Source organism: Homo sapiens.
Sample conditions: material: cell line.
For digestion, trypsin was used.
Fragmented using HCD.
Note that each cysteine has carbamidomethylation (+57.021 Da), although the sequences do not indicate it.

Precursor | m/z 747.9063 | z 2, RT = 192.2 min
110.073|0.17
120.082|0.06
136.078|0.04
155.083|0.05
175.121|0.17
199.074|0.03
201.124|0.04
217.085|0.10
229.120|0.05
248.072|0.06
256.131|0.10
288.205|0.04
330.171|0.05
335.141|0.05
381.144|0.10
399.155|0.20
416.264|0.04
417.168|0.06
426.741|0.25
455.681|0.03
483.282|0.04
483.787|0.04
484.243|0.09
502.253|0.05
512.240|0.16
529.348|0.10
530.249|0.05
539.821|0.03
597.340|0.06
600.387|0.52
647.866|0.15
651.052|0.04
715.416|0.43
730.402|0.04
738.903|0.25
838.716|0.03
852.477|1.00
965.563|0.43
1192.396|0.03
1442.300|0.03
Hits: {"EATDLLHDALQIR": "near certain"}
Mods: none
Calculated mass: 1493.7838 Da
Precursor mass error: +9.5 ppm
Share of listed intensity explained: 85%
Backbone bonds with an ion: 11 of 12
Protein match: Kinesin light chain 3 (KLC3, Q6P597)
Position in protein: 267-279
Organism: Homo sapiens
Observed mass: 1493.798 Da
Stretches of unproven order: E1-A2
Ion assignments:
m/z 175.121: y1+
m/z 288.205: y2+
m/z 416.264: y3+
m/z 529.348: y4+
m/z 600.387: y5+
m/z 715.416: y6+
m/z 852.477: y7+
m/z 426.741: y7++
m/z 965.563: y8+
m/z 483.282: y8++
m/z 539.821: y9++
m/z 597.340: y10++
m/z 647.866: y11++
m/z 417.168: b4+
m/z 530.249: b5+
m/z 399.155: b4-H2O+
m/z 512.240: b5-H2O+
m/z 502.253: a5+
m/z 738.903: parent-H2O++
m/z 199.074: internal-TD-H2O
m/z 201.124: internal-DL-CO
m/z 217.085: internal-TD
m/z 229.120: internal-DL
m/z 330.171: internal-TDL
m/z 110.073: immonium H
m/z 483.787: y8++ isotope